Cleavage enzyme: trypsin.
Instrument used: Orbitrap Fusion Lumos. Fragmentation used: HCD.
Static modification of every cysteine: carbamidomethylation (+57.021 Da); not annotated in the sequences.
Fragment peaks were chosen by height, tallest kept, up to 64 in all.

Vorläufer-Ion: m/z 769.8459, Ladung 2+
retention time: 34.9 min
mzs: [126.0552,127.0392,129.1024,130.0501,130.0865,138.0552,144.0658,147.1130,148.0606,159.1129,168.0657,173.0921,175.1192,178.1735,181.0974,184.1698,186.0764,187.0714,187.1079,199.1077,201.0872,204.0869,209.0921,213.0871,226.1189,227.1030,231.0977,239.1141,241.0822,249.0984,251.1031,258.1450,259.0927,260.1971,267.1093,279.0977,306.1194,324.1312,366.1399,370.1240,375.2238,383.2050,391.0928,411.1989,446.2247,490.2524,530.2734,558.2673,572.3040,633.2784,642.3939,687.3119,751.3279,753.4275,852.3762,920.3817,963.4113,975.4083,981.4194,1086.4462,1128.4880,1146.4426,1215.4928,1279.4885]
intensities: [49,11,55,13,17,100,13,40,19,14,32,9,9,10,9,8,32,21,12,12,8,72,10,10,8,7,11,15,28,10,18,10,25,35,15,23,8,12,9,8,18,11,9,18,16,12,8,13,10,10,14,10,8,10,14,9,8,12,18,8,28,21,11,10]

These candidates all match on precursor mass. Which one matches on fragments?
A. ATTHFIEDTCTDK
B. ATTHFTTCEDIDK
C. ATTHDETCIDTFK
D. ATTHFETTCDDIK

(D)
How many b and y ions match? 7 for A, 10 for B, 5 for C and 14 for D.

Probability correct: 0.99
Peak identities:
y1-H2O: 129.10
y1-NH3: 130.09
y1: 147.11
b2: 173.09
y2: 260.20
y3: 375.22
a4: 383.21
int CDD: 391.09
b4: 411.20
y4: 490.25
a5: 530.27
b5: 558.27
y10(2+): 633.28
b6: 687.31
y6: 751.33
y7: 852.38
y8-H2O: 963.41
y8: 981.42
y9: 1128.49
b10-H2O: 1146.44
b11: 1279.49